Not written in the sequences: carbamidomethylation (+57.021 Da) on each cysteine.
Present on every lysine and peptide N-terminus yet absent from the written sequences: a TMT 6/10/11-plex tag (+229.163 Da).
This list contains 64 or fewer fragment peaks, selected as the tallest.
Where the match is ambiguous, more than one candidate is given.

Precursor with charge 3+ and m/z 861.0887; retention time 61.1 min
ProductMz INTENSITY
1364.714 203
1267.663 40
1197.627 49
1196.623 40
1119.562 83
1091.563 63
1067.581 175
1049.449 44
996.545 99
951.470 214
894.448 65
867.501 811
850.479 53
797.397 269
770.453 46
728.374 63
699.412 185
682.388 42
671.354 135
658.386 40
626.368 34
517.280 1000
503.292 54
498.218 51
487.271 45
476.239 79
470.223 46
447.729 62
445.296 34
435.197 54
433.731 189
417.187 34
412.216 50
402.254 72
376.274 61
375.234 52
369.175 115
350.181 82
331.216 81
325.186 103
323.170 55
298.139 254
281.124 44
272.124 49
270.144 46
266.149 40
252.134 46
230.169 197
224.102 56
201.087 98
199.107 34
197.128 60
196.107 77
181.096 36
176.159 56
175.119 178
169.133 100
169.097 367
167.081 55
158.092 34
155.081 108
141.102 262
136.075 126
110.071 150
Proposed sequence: TADPGGS(ph)PGPAPAEAEPAPVQSLR (almost certain, 99%)
Modified residues: phosphorylation on S7; Matched intensity: 80%; Bond coverage: 17 of 23; Protein: Glycoprotein endo-alpha-1,2-mannosidase-like protein (MANEAL, Q5VSG8); Position in protein: 77-100; Measured neutral mass: 2580.244 Da; Order not shown by the fragments: P4-G5, S7-G9, P10-A11, P19-V20, S22-L23
Labelled peaks: 175.119 is y1; 375.234 is y3; 503.292 is y4; 699.412 is y6; 770.453 is y7; 867.501 is y8; 996.545 is y9; 1067.581 is y10; 1196.623 is y11; 1267.663 is y12; 1364.714 is y13; 331.216 is b1; 402.254 is b2; 517.280 is b3; 671.354 is b5; 728.374 is b6; 1049.449 is b9; 158.092 is y1-17; 682.388 is y6-17; 850.479 is y8-17; 797.397 is b7-98; 894.448 is b8-98; 951.470 is b9-98; 1119.562 is b11-98; 141.102 is PA-28 internal; 155.081 is PG internal; 169.097 is PA internal; 169.133 is PV-28 internal; 197.128 is PV internal; 201.087 is AE internal; 252.134 is PGP internal; 266.149 is PAP internal; 272.124 is AEA internal; 298.139 is PAE internal; 323.170 is PGPA internal; 325.186 is PVQ internal; 369.175 is APAE internal; 412.216 is PVQS internal; 498.218 is PAEAE internal; 230.169 is cleaved tag; 1197.627 is y11+i

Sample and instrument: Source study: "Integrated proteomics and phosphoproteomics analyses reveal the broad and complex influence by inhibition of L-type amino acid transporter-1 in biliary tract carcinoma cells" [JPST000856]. This sample is of Homo sapiens origin. Conditions of this sample: strain: KKU-100; material: biliary tract cancer cells; extract: IMAC phosphopeptide enrichment. The protease here was trypsin. Data were collected on Q Exactive.